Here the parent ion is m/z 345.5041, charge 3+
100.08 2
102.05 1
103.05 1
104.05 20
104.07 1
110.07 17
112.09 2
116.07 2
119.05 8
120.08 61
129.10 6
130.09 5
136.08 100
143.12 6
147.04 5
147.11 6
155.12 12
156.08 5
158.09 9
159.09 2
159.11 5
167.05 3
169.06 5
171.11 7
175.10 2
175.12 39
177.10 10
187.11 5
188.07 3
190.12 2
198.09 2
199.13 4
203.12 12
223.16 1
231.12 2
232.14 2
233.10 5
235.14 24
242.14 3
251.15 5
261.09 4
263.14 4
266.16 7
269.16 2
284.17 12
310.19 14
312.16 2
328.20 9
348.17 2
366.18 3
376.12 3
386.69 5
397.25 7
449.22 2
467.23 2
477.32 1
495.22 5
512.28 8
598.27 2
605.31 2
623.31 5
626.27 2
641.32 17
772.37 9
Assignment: YVMEDLHK
Probability correct: 99%
Runners-up: none found
Calculated mass: 1033.4903 Da
Backbone bonds with an ion: 6 of 7
Measured neutral mass: 1033.490 Da
Stretches of unproven order: Y1-V2
What each peak is:
y1 147.11
y2 284.17
y3 397.25
y3++ 199.13
y4 512.28
y5 641.32
y6 772.37
y6++ 386.69
b2 263.14
y1-H2O 129.10
y1-NH3 130.09
y2-H2O 266.16
y5-H2O 623.31
y5-H2O++ 312.16
a2 235.14
internal-VM-CO 203.12
internal-LH-CO 223.16
internal-VM 231.12
internal-ME-CO 233.10
internal-LH 251.15
internal-ME 261.09
internal-DLH 366.18
internal-MED 376.12
internal-EDLH 495.22
imm. E 102.05
imm. M 104.05
imm. H 110.07
imm. Y 136.08

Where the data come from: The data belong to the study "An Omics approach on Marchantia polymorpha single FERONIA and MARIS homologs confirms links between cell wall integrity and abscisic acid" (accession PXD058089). Sample source (organism): Marchantia polymorpha. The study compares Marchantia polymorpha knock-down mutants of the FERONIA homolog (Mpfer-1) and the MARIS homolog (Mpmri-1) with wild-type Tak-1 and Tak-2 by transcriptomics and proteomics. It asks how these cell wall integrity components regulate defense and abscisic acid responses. Enzyme used for proteolysis: trypsin. The instrument was Q Exactive Plus, and the fragmentation method was HCD.